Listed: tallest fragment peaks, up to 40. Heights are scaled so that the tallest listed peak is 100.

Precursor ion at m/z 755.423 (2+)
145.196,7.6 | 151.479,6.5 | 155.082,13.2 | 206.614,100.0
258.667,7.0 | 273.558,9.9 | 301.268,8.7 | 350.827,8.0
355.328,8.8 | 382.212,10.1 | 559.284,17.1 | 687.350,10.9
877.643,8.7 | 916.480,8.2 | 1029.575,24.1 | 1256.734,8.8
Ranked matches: {"GPVQVLTKQPTEGR": 0.90}
Elemental formula: C65H112N20O21
Matched intensity: 32%
Cleavages seen: 6 of 13
From protein: DNA-directed RNA polymerase subunit beta (PF1564, Q8U0M3)
Residues: 1005-1018
Species: Pyrococcus furiosus
Observed mass: 1508.831 Da
Residues whose order the peaks leave open: G1-P2, V3-Q4, T7-K8, P10-R14
What each peak is:
* 155.082 = b2
* 382.212 = b4
* 559.284 = y5
* 687.350 = y6
* 916.480 = y8
* 1029.575 = y9

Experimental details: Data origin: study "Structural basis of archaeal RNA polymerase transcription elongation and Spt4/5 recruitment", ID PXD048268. Source species: Pyrococcus furiosus. His-tag pulldown on MagneHis beads from lysed cells, acetone precipitation, SDS-PAGE with 23 gel slices, in-gel trypsin digestion, C18 nanoLC, Q Exactive HF DDA Top30; Mascot-merged results per lane. The sample: material: His-tag affinity eluate from cell lysate; genotype: His-tagged rpoD (RNA polymerase subunit D); treatment: pulldown bait: His-tagged RNA polymerase; time: 12 hours growth; medium: half-strength SME with yeast extract, peptone, pyruvate; setting: 95 °C, anaerobic. Proteins were digested with trypsin. Run on Q Exactive HF.